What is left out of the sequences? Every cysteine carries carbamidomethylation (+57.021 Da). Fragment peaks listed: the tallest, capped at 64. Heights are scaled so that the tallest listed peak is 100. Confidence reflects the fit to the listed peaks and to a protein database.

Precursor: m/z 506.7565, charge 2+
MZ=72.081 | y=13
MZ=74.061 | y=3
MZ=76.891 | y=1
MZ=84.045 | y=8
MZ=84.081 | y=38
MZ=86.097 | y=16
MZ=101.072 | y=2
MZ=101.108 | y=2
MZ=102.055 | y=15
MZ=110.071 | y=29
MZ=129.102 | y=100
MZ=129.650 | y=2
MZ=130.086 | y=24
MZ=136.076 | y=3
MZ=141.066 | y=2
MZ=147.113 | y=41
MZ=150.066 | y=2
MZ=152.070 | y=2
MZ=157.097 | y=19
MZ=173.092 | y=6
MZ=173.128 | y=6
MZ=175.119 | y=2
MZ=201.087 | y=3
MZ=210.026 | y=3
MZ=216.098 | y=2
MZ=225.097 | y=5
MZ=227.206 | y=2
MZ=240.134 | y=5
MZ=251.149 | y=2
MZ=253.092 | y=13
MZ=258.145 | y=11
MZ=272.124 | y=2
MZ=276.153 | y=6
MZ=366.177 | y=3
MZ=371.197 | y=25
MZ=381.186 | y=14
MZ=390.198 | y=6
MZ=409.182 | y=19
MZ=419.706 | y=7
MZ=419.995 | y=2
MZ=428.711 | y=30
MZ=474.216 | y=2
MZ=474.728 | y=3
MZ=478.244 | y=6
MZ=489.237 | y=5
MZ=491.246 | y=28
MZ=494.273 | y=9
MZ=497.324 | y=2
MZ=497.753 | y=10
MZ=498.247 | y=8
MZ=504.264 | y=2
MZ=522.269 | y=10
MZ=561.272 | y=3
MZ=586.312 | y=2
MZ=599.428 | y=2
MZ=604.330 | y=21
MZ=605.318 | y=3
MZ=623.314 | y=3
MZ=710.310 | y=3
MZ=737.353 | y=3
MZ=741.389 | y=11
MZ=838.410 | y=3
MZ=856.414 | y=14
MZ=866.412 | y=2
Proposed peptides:
1) GVDHITNEK (confident)
PTMs: none
Formula: C42H69N13O16
Calculated monoisotopic mass: 1011.4985 Da
Backbone bonds with an ion: 8 of 8
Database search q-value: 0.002
Peptide ends: one end was not made by the enzyme
Order not fixed by the main ion series: none
Marked peaks: 147.113 [y1] | 276.153 [y2] | 390.198 [y3] | 491.246 [y4] | 604.330 [y5] | 741.389 [y6] | 371.197 [y6²⁺] | 856.414 [y7] | 428.711 [y7²⁺] | 478.244 [y8²⁺] | 157.097 [b2] | 272.124 [b3] | 409.182 [b4] | 522.269 [b5] | 623.314 [b6] | 737.353 [b7] | 130.086 [y1-NH3] | 258.145 [y2-H2O] | 474.216 [y4-NH3] | 838.410 [y7-H2O] | 419.706 [y7-H2O²⁺] | 129.102 [a2] | 381.186 [a4] | 494.273 [a5] | 497.753 [p-H2O²⁺] | 498.247 [p-NH3²⁺] | 216.098 [TN internal] | 225.097 [DH-CO internal] | 251.149 [HI internal] | 253.092 [DH internal] | 366.177 [DHI internal] | 72.081 [Imm-V] | 74.061 [Imm-T] | 84.045 [Imm-E-H2O] | 84.081 [Imm-K-NH3] | 86.097 [Imm-L/I] | 101.108 [Imm-K] | 102.055 [Imm-E] | 110.071 [Imm-H]

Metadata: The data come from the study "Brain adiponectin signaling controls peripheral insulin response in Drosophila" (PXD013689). Sample: Drosophila melanogaster. Experimental condition: material: whole larvae lysate; extract: anti-Myc immunoprecipitation. For digestion, trypsin was used. Acquired on Q Exactive.